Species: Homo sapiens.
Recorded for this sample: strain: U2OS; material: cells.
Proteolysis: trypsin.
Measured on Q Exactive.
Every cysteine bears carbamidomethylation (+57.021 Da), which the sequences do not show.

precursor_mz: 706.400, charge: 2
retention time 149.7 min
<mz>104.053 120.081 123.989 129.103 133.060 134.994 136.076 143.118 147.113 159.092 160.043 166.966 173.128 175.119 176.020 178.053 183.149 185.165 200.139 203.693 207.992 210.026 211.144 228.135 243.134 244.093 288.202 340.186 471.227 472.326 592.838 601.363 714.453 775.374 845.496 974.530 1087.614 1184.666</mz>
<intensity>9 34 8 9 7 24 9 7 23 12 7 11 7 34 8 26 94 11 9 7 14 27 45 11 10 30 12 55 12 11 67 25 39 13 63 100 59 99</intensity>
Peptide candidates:
- GAVPLEMLEIALR: confident
Elemental formula: C63H110N16O18S
Calculated mass: 1410.7905 Da
Intensity explained: 72%
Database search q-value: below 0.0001
Source protein: Dual specificity protein kinase TTK (TTK, P33981)
Order not fixed by the main ion series: G1-V3, I10-A11
Identified fragments:
175.119	y(1)
288.202	y(2)
472.326	y(4)
601.363	y(5)
714.453	y(6)
845.496	y(7)
974.530	y(8)
1087.614	y(9)
1184.666	y(10)
592.838	y(10)^2
228.135	b(3)
200.139	a(3)
183.149	internal PL-CO
211.144	internal PL
243.134	internal LE
340.186	internal PLE
471.227	internal PLEM
104.053	imm. M